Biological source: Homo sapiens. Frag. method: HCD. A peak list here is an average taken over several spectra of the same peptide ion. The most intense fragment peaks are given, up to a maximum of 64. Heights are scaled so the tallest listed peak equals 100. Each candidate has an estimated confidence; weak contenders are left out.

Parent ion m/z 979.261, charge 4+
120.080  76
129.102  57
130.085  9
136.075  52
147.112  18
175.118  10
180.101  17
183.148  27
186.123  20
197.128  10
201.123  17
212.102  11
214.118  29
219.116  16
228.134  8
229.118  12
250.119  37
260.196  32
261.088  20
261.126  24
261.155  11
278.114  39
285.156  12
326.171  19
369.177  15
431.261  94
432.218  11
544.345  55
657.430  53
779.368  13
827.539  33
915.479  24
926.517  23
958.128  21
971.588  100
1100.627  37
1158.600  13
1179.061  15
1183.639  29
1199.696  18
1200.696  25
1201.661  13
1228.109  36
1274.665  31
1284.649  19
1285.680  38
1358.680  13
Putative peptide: KPVNVQM(+15.99)LFSNPLDEPVRDC(+57.02)VLM(+15.99)VEGSGLLLGNLK 90%
PTMs: oxidation on M7, carbamidomethylation on C20 and oxidation on M23
Elemental formula: C171H285N45O53S3
Monoisotopic mass: 3913.0152 Da
Intensity explained: 68%
Backbone bonds with an ion: 13 of 34
Organism: Homo sapiens
Marked peaks:
120.080 → imm F
129.102 → y1-H2O
130.085 → y1-NH3
147.112 → y1
186.123 → int(VN-CO)
197.128 → int(PV)
201.123 → int(LD-CO)
212.102 → int(NP)
214.118 → int(VN)
228.134 → int(VQ)
229.118 → int(LD)
260.196 → y2
261.126 → int(M(+15.99)L)
261.155 → b5-NH3²⁺
285.156 → int(LGN)
326.171 → int(PLD)
431.261 → y4
544.345 → y5
657.430 → y6
827.539 → y8
926.517 → b8
971.588 → y10
1100.627 → y11
1199.696 → y12
1200.696 → y12+i
1228.109 → b21²⁺
1274.665 → b11
1284.649 → b22²⁺